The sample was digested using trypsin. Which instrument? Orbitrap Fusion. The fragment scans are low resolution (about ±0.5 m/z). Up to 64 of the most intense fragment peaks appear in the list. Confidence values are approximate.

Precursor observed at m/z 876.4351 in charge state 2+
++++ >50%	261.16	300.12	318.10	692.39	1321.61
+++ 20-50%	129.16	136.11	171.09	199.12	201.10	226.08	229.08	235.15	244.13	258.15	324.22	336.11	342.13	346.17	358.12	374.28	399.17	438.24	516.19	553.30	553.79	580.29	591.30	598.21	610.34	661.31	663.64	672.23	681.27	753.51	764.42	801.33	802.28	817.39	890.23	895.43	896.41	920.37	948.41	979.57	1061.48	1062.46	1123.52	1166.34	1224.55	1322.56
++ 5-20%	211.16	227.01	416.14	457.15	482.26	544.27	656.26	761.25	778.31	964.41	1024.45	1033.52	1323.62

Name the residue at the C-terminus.
Lysine, symbol K.

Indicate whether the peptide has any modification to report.
No, there is none to report.

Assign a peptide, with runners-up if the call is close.
TSEIPPYWQEFLNK - 0.99

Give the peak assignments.
261.16 = y2 +NK | 374.28 = y3 +L | 778.31 = y6 +QEF | 964.41 = y7 +W | 1224.55 = y9 +PY | 1321.61 = y10 +P | 661.31 = y10^2 | 318.10 = b3 +TSE | 129.16 = y1-H2O | 244.13 = y2-NH3 | 171.09 = b2-H2O | 300.12 = b3-H2O | 136.11 = imm Y | 1322.56 = y10 13C